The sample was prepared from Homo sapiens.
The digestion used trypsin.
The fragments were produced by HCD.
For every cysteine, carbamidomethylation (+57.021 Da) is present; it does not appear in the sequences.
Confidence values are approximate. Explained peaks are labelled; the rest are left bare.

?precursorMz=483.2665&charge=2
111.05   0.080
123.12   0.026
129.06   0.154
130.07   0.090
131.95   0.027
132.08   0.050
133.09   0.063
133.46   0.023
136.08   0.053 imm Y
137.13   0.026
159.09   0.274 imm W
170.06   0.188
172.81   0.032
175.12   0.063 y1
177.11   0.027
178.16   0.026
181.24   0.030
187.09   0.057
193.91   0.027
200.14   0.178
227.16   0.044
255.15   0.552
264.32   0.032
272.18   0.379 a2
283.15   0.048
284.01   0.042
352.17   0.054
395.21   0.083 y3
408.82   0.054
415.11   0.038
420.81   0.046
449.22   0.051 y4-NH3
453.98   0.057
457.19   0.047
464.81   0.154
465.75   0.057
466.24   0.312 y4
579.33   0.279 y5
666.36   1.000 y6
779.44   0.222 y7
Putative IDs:
1. WLSIAYGR, secure
Formula: C46H68N12O11; Precursor error: +5.6 ppm; Share of listed intensity explained: 54%; Bond coverage: 6 of 7; Protein match: Colipase-like protein 1 (CLPSL1, A2RUU4); Order taken from the database: Y6-G7